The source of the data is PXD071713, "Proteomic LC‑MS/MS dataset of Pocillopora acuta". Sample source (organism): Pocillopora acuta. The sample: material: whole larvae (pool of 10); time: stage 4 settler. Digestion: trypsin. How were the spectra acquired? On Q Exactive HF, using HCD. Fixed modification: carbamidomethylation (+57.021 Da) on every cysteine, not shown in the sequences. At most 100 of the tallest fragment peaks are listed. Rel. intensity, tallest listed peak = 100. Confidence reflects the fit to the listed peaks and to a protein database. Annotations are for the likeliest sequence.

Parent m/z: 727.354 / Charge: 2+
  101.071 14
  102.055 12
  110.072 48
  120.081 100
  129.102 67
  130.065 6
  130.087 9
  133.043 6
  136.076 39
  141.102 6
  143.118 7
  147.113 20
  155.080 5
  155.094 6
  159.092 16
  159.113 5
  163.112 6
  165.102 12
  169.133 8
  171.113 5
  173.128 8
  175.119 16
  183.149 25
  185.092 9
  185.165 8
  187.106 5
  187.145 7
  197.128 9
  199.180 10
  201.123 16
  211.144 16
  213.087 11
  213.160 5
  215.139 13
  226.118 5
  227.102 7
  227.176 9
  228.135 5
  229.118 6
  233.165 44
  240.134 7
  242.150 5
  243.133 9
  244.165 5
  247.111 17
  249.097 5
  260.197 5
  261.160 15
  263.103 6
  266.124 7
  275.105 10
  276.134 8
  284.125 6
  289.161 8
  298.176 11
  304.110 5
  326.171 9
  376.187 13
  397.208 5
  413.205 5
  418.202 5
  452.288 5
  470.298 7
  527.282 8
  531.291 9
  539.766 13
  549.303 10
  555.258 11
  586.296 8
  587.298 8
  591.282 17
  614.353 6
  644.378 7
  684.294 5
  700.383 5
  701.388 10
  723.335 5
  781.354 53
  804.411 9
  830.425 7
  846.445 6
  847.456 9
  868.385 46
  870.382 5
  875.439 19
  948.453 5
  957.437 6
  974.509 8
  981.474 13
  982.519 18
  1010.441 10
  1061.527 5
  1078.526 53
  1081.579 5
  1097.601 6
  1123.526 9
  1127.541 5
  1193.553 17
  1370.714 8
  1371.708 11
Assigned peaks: y1 +K 147.113; y4 +CFT 555.258; y5 +E 684.294; y6 +P 781.354; y7 +S 868.385; y8 +L 981.474; y9 +P 1078.526; y9^2 539.766; y10 +D 1193.553; b2 +IF 261.160; b3 +D 376.187; y1-H2O 129.102; y1-NH3 130.087; a2 233.165; int. PLS 298.176; int. DPL 326.171; int. DPLS 413.205; E immonium 102.055; F immonium 120.081; C(cam) immonium 133.043
ID: IFDPLSPECFTK - 0.99
Chemical formula: C67H100N14O20S; Calculated monoisotopic mass: 1452.6959 Da; Matched intensity: 41%; Order not fixed by the main ion series: I1-F2, C9-T11